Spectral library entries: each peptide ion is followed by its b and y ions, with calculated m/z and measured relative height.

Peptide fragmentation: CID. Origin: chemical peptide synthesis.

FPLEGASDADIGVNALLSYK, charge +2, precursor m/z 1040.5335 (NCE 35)
310.18 = 2 = y2
358.21 = 3 = b3
397.21 = 20 = y3
487.26 = 12 = b4
510.29 = 16 = y4
539.32 = 1 = y10^2+
544.28 = 3 = b5
615.31 = 10 = b6
623.38 = 10 = y5
632.35 = 1 = y12^2+
689.86 = 1 = y13^2+
694.41 = 9 = y6
702.35 = 4 = b7
733.38 = 1 = y14^2+
768.90 = 1 = y15^2+
797.41 = 1 = y16^2+
808.46 = 37 = y7
817.37 = 34 = b8
861.93 = 3 = y17^2+
888.41 = 11 = b9
907.52 = 13 = y8
918.47 = 8 = y18^2+
964.55 = 100 = y9
967.00 = 32 = y19^2+
1003.44 = 46 = b10
1077.63 = 59 = y10
1116.52 = 28 = b11
1173.54 = 6 = b12
1192.66 = 41 = y11
1263.69 = 51 = y12
1272.61 = 15 = b13
1378.72 = 33 = y13
1386.65 = 5 = b14
1457.69 = 5 = b15
1465.75 = 57 = y14
1536.79 = 18 = y15
1570.77 = 8 = b16
1593.81 = 48 = y16
1683.86 = 12 = b17
1722.85 = 13 = y17
1770.89 = 3 = b18
1835.94 = 8 = y18
1933.95 = 1 = b19

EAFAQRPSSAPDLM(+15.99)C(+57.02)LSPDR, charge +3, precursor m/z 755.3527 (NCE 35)
290.15 = 1 = y2
294.16 = 1 = y5^2+
348.16 = 3 = b3
352.18 = 1 = b6^2+
374.18 = 2 = y6^2+
387.20 = 46 = y3
400.71 = 1 = b7^2+
419.19 = 3 = b4
444.22 = 2 = b8^2+
447.69 = 5 = y7^2+
474.23 = 63 = y4
487.74 = 2 = b9^2+
504.24 = 7 = y8^2+
523.26 = 10 = b10^2+
547.25 = 3 = b5
587.31 = 13 = y5
610.28 = 100 = y10^2+
629.30 = 3 = b12^2+
645.79 = 8 = y11^2+
685.84 = 23 = b13^2+
703.35 = 14 = b6
732.83 = 9 = y13^2+
747.35 = 35 = y6
759.36 = 1 = b14^2+
781.35 = 24 = y14^2+
800.40 = 1 = b7
839.37 = 13 = b15^2+
859.40 = 22 = y15^2+
887.44 = 9 = b8
894.38 = 20 = y7
895.91 = 26 = b16^2+
923.43 = 15 = y16^2+
939.43 = 33 = b17^2+
958.95 = 30 = y17^2+
974.47 = 4 = b9
987.96 = 1 = b18^2+
1007.46 = 6 = y8
1032.49 = 29 = y18^2+
1045.47 = 27 = b19^2+
1045.51 = 27 = b10
1068.00 = 1 = y19^2+
1122.49 = 4 = y9
1142.56 = 1 = b11
1219.54 = 25 = y10
1257.59 = 3 = b12
1290.58 = 1 = y11
1370.67 = 1 = b13
1464.65 = 1 = y13
1517.71 = 1 = b14
1561.70 = 1 = y14
1717.80 = 1 = y15

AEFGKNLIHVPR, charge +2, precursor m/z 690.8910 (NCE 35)
201.09 = 2 = b2
272.17 = 34 = y2
324.16 = 14 = b6^2+
348.16 = 1 = b3
371.24 = 26 = y3
405.18 = 9 = b4
437.25 = 2 = b8^2+
508.30 = 52 = y4
517.32 = 15 = y9^2+
533.27 = 15 = b5
555.31 = 2 = b10^2+
590.85 = 100 = y10^2+
603.84 = 4 = b11^2+
621.38 = 32 = y5
647.31 = 14 = b6
655.37 = 12 = y11^2+
734.47 = 27 = y6
760.40 = 13 = b7
848.51 = 55 = y7
873.48 = 17 = b8
976.61 = 9 = y8
1010.54 = 26 = b9
1033.63 = 9 = y9
1109.61 = 52 = b10
1180.69 = 4 = y10
1206.66 = 8 = b11
1309.74 = 1 = y11

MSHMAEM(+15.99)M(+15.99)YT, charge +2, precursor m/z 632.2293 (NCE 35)
219.08 = 1 = b2
283.13 = 6 = y2
344.13 = 1 = b6^2+
356.14 = 3 = b3
417.65 = 1 = b7^2+
430.16 = 4 = y3
487.18 = 3 = b4
491.17 = 14 = b8^2+
523.19 = 1 = y8^2+
572.70 = 100 = b9^2+
577.20 = 12 = y4
687.26 = 12 = b6
706.24 = 3 = y5
777.28 = 3 = y6
834.29 = 9 = b7
908.32 = 3 = y7
981.33 = 19 = b8
1045.38 = 1 = y8
1132.41 = 1 = y9
1144.39 = 3 = b9

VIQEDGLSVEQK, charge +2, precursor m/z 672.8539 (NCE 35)
213.16 = 5 = b2
275.17 = 5 = y2
341.22 = 13 = b3
352.20 = 1 = y6^2+
404.21 = 23 = y3
438.23 = 1 = y8^2+
470.26 = 8 = b4
503.28 = 18 = y4
566.78 = 100 = y10^2+
585.29 = 18 = b5
590.31 = 56 = y5
623.32 = 10 = y11^2+
642.31 = 5 = b6
703.40 = 7 = y6
755.39 = 29 = b7
760.42 = 26 = y7
842.43 = 11 = b8
875.45 = 27 = y8
941.49 = 12 = b9
1004.49 = 47 = y9
1070.54 = 10 = b10
1132.55 = 32 = y10
1198.59 = 8 = b11
1245.63 = 1 = y11

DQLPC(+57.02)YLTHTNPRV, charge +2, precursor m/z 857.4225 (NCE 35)
244.09 = 2 = b2
274.19 = 1 = y2
357.18 = 3 = b3
371.24 = 10 = y3
454.23 = 1 = b4
469.26 = 1 = y8^2+
485.28 = 8 = y4
550.80 = 1 = y9^2+
564.76 = 1 = b9^2+
586.33 = 13 = y5
614.26 = 1 = b5
615.28 = 1 = b10^2+
630.81 = 3 = y10^2+
672.31 = 1 = b11^2+
679.34 = 100 = y11^2+
720.83 = 1 = b12^2+
723.39 = 18 = y6
735.88 = 24 = y12^2+
777.32 = 3 = b6
798.88 = 10 = b13^2+
799.91 = 25 = y13^2+
824.44 = 24 = y7
890.41 = 4 = b7
937.52 = 10 = y8
991.46 = 3 = b8
1100.58 = 10 = y9
1128.51 = 5 = b9
1229.56 = 6 = b10
1260.62 = 3 = y10
1343.60 = 8 = b11
1357.67 = 36 = y11
1440.66 = 1 = b12
1470.75 = 2 = y12
1596.76 = 1 = b13